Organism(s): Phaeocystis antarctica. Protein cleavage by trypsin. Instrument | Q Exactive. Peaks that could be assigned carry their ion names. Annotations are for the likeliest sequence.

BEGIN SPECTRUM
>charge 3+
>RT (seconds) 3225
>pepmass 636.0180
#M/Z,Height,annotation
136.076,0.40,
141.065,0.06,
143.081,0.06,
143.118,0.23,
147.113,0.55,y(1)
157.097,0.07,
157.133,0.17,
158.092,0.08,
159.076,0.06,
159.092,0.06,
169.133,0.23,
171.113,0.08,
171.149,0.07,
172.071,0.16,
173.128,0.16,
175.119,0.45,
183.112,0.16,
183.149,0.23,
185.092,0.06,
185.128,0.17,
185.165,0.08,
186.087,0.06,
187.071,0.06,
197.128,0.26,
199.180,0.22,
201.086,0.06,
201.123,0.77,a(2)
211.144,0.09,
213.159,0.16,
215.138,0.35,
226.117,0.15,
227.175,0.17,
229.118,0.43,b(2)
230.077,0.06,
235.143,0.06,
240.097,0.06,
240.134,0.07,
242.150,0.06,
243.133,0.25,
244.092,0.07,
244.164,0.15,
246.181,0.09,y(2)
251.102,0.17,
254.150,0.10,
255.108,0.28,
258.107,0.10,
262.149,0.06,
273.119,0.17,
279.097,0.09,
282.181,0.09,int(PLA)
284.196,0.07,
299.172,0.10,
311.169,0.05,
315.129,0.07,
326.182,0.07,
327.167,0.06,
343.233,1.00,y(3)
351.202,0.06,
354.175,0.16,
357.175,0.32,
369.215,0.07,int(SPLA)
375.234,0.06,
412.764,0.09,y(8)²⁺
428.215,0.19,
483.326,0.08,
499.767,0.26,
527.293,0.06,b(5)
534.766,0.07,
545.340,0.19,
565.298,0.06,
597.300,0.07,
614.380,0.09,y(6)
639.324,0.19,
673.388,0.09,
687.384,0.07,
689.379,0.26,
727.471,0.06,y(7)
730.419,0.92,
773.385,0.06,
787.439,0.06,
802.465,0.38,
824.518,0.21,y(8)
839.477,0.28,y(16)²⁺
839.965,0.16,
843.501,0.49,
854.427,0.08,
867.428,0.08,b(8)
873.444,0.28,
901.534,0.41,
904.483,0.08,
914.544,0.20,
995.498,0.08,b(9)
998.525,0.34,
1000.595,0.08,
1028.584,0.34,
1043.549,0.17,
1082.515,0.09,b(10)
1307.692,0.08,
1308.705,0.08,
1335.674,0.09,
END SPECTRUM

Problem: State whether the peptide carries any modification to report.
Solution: No, there is none to report.

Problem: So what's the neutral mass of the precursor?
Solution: The calculation (m/z − 1.00728) × 3 returns 1905.032 Da.

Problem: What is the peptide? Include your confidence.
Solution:
#1 VEAARPQDQSPLASIPVK (prob. 99%)